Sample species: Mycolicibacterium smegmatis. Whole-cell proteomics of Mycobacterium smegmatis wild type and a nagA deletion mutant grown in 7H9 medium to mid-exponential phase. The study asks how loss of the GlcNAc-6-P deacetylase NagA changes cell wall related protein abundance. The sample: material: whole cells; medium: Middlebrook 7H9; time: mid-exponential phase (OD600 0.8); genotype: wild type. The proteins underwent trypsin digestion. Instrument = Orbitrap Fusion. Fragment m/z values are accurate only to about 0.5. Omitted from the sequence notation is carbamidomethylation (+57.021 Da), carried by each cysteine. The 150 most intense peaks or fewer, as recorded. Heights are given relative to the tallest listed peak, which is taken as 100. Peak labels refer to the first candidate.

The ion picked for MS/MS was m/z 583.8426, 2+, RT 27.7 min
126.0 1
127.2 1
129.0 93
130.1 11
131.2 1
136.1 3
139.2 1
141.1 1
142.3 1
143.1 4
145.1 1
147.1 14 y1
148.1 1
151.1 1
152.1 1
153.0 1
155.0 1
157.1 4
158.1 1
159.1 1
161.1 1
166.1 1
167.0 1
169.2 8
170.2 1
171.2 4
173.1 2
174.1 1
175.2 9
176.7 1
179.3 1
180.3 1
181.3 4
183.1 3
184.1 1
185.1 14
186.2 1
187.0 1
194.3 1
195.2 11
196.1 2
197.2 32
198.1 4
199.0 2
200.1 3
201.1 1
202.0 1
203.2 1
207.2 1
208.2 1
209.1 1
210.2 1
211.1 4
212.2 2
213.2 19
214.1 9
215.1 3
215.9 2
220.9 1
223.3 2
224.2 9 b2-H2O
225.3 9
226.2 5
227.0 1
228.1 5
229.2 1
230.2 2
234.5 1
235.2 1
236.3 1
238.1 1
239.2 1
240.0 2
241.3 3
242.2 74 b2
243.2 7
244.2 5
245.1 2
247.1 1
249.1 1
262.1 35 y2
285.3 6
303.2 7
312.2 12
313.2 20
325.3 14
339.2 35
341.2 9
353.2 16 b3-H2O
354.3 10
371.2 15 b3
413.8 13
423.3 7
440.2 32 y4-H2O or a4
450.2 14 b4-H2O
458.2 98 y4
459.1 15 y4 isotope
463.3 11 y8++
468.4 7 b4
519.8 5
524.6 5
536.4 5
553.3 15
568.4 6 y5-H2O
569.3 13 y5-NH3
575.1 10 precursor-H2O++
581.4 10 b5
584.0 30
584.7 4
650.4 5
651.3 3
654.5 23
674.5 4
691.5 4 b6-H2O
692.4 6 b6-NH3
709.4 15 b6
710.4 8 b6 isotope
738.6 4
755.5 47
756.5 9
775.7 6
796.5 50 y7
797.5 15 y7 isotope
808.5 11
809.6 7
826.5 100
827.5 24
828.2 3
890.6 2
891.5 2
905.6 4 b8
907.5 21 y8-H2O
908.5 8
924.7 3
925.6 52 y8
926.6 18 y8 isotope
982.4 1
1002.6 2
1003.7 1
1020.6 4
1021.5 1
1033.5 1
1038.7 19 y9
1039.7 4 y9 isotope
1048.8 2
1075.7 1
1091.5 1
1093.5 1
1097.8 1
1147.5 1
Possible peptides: {"KIEPLQPVDK": "very strong"}
Formula: C53H91N13O16
Theoretical neutral mass: 1165.6707 Da
Precursor error: -0.0 ppm
Explained intensity: 43%
Cleavages seen: 8 of 9
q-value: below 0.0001
From protein: Glutamine synthetase (glnA, A0R079)
Location: 394-403
Organism: Mycolicibacterium smegmatis
Order not shown by the fragments: P7-V8